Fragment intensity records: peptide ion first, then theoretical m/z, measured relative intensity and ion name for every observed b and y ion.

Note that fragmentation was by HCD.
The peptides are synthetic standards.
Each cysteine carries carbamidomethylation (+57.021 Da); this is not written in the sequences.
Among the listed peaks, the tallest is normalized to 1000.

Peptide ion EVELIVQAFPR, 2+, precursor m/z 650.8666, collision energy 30
175.119, 30 y1+
229.118, 190 b2+
272.172, 200 y2+
309.672, 10 y5++
358.161, 300 b3+
419.240, 170 y3+
471.245, 170 b4+
490.277, 210 y4+
584.329, 60 b5+
618.336, 410 y5+
683.397, 20 b6+
717.404, 1000 y6+
830.488, 620 y7+
943.572, 270 y8+
1072.615, 330 y9+

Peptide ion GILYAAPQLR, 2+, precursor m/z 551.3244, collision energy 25
171.113, 310 b2+
175.119, 30 y1+
284.197, 610 b3+
292.679, 10 y5++
409.730, 110 y7++
416.262, 10 y3+
447.260, 80 b4+
466.272, 210 y8++
513.314, 660 y4+
518.297, 90 b5+
584.352, 560 y5+
589.334, 90 b6+
655.389, 1000 y6+
818.452, 680 y7+
931.536, 140 y8+

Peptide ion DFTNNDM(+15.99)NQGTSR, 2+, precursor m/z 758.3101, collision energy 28
175.119, 200 y1+
262.151, 460 y2+
263.103, 530 b2+
363.199, 230 y3+
364.150, 230 b3+
420.220, 1000 y4+
478.193, 50 b4+
519.717, 110 y9++
548.279, 350 y5+
576.739, 170 y10++
592.236, 120 b5+
627.262, 490 y11++
662.322, 480 y6+
700.797, 60 y12++
707.263, 40 b6+
809.357, 410 y7+
854.299, 20 b7+
924.384, 580 y8+
968.341, 10 b8+
1038.427, 610 y9+
1096.400, 40 b9+
1152.470, 490 y10+
1253.517, 230 y11+

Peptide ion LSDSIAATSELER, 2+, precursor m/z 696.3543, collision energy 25
175.119, 30 y1+
201.123, 80 b2+
304.162, 30 y2+
316.150, 80 b3+
403.182, 180 b4+
417.246, 30 y3+
516.266, 100 b5+
546.288, 40 y4+
587.304, 70 b6+
633.320, 140 y5+
658.341, 40 b7+
734.368, 280 y6+
759.388, 10 b8+
805.405, 450 y7+
876.442, 1000 y8+
989.526, 120 y9+
1076.558, 80 y10+
1191.585, 100 y11+
1278.617, 40 y12+

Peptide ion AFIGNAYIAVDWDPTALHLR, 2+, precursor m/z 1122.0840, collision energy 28
175.119, 143 y1+
219.113, 95 b2+
288.203, 95 y2+
425.262, 190 y3+
574.298, 286 b6+
737.362, 143 b7+
807.484, 1000 y7+
850.446, 190 b8+
921.483, 95 b9+
922.510, 286 y8+
927.979, 48 y16++
956.489, 238 y17++
1013.031, 143 y18++
1020.551, 143 b10+
1108.590, 381 y9+
1223.617, 667 y10+
1322.685, 381 y11+
1393.722, 714 y12+
1506.806, 286 y13+
1669.870, 143 y14+

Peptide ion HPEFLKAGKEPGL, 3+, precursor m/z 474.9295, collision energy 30
132.102, 140 y1+
189.123, 120 y2+
235.119, 410 b2+
286.176, 1000 y3+
336.190, 70 y7++
364.162, 80 b3+
400.237, 240 y8++
412.227, 160 b7++
415.219, 80 y4+
504.785, 50 b9++
511.230, 350 b4+
530.313, 70 y10++
543.314, 60 y5+
569.306, 210 b10++
594.835, 100 y11++
600.335, 370 y6+
624.314, 520 b5+
643.361, 1000 y12++
646.343, 100 b12++
671.372, 600 y7+
752.409, 50 b6+
799.467, 220 y8+
912.551, 30 y9+
1059.620, 30 y10+

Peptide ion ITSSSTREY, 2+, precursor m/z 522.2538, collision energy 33
182.081, 40 y1+
215.139, 170 b2+
467.225, 10 y3+
568.273, 50 y4+
655.305, 170 y5+
742.337, 240 y6+
829.369, 1000 y7+
930.416, 590 y8+

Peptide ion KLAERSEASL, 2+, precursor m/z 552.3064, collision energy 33
132.102, 80 y1+
219.134, 130 y2+
242.186, 60 b2+
313.223, 10 b3+
407.725, 50 b7++
443.243, 70 b8++
486.759, 130 b9++
598.367, 10 b5+
662.347, 70 y6+
791.389, 100 y7+
814.442, 80 b7+
862.427, 1000 y8+
885.479, 100 b8+
972.511, 70 b9+
975.511, 670 y9+

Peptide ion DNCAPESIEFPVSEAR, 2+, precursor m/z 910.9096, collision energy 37
175.119, 290 y1+
230.077, 310 b2+
246.156, 260 y2+
375.199, 40 y3+
390.108, 340 b3+
461.145, 30 b4+
462.231, 110 y4+
561.299, 50 y5+
658.352, 610 y6+
805.420, 490 y7+
934.463, 420 y8+
1047.547, 170 y9+
1134.579, 310 y10+
1263.622, 120 y11+
1360.674, 1000 y12+
1431.711, 100 y13+

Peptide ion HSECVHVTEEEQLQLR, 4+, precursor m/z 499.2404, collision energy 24
175.119, 125 y1+
208.634, 21 y3++
225.098, 31 b2+
265.176, 83 y4++
288.203, 323 y2+
329.206, 42 y5++
375.653, 62 b6++
416.262, 865 y3+
425.187, 62 b7++
446.519, 42 b11+++
475.711, 146 b8++
529.346, 781 y4+
540.232, 406 b9++
604.754, 1000 b10++
613.240, 31 b5+
657.404, 323 y5+
669.275, 740 b11++
733.304, 542 b12++
750.299, 31 b6+
786.447, 21 y6+
789.846, 31 b13++
849.367, 62 b7+

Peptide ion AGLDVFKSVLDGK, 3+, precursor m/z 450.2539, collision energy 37
129.066, 180 b2+
147.113, 170 y1+
204.134, 1000 y2+
242.150, 40 b3+
319.161, 390 y3+
357.177, 50 b4+
373.724, 50 y7++
432.245, 340 y4+
447.258, 80 y8++
496.792, 50 y9++
531.314, 140 y5+
554.306, 80 y10++
610.848, 20 y11++
618.346, 600 y6+
639.359, 30 y12++
746.441, 310 y7+
818.441, 20 b8+
893.509, 270 y8+
992.578, 40 y9+
1107.604, 50 y10+

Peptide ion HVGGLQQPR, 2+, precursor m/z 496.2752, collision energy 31
175.119, 80 y1+
237.135, 330 b2+
272.172, 50 y2+
294.156, 10 b3+
400.230, 40 y3+
427.746, 10 y8++
464.262, 20 b5+
528.289, 20 y4+
592.320, 20 b6+
641.373, 10 y5+
698.394, 90 y6+
720.379, 20 b7+
755.416, 1000 y7+
854.484, 490 y8+